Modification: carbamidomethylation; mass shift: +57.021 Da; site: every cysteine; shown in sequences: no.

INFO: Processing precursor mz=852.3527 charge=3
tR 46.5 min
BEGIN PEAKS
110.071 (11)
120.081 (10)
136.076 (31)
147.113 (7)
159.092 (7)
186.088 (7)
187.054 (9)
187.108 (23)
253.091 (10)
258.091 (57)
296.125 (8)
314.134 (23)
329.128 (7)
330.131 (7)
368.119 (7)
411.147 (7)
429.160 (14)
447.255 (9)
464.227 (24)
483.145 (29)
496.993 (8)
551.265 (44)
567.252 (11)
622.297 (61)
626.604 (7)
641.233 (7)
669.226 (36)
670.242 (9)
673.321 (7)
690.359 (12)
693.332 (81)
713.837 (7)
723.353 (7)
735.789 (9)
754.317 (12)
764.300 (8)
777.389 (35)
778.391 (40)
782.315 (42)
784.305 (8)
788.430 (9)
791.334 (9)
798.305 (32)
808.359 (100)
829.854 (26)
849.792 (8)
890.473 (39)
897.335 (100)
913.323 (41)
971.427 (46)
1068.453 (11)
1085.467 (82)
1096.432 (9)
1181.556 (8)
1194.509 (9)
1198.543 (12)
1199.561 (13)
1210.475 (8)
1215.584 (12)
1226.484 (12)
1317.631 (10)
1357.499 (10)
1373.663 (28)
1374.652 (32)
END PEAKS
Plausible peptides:
#1 HDDDWIDPTDM(ox)LNYDAASGTMR (prob. 99%)
Mods: oxidation on M11
Molecular formula: C106H155N29O41S2
Matched intensity: 62%
Cleavages seen: 15 of 21
Protein match: Chloride channel CLIC-like protein 1 (CLCC1, Q96S66)
Residues: 19-40
Protein's organism: Homo sapiens
Observed mass: 2554.036 Da
Annotated peaks:
| m/z | ion |
|---|---|
| 110.07 | imm H |
| 136.08 | imm Y |
| 159.09 | imm W |
| 253.09 | b2 |
| 296.13 | internal DPT-H2O |
| 314.13 | internal DPT |
| 368.12 | b3 |
| 429.16 | internal DPTD |
| 464.23 | y4 |
| 483.15 | b4 |
| 551.27 | y5 |
| 622.30 | y6 |
| 641.23 | a5 |
| 669.23 | b5 |
| 670.24 | b11-H2O^2 |
| 693.33 | y7 |
| 735.79 | b12^2 |
| 754.32 | a6 |
| 764.30 | b6-H2O |
| 782.32 | b6 |
| 784.31 | b13-NH3^2 |
| 791.33 | y8-NH3 |
| 808.36 | y8 |
| 829.85 | y15^2 |
| 897.34 | b7 |
| 971.43 | y9 |
| 1068.45 | y10-NH3 |
| 1085.47 | y10 |
| 1198.54 | y11 |
| 1210.48 | b10 |
| 1357.50 | b11 |

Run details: Organism of origin: Homo sapiens. The fragments were produced by HCD.